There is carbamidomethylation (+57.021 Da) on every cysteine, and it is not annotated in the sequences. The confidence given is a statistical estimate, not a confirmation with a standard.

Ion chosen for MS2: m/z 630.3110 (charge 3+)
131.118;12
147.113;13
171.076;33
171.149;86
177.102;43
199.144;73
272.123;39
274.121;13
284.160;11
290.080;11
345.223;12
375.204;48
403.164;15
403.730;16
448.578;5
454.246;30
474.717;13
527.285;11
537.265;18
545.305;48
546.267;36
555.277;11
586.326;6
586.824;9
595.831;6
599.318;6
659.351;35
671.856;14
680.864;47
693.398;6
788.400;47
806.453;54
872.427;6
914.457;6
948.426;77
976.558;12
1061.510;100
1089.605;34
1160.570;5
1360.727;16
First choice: ENETRVVLCELGNPMK
Posterior probability: 0.99
Molecular formula: C78H133N23O27S2 | Theoretical neutral mass: 1887.9183 Da | Precursor error: -3.8 ppm | Share of listed intensity explained: 36% | Bonds covered: 8 of 15 | Protein: Integrin alpha-IIb (ITGA2B, P08514) | Position in protein: 710-725
Ion assignments:
147.11	y1
375.20	y3
403.16	int LCE
474.72	y8^2
546.27	y5
659.35	y6
788.40	y7
948.43	y8
1061.51	y9
1160.57	y10

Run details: Source species: Homo sapiens. Experimental condition: material: omental adipose tissue; method: label-free, Q Exactive. The proteins had been digested by trypsin. Fragmentation type: HCD.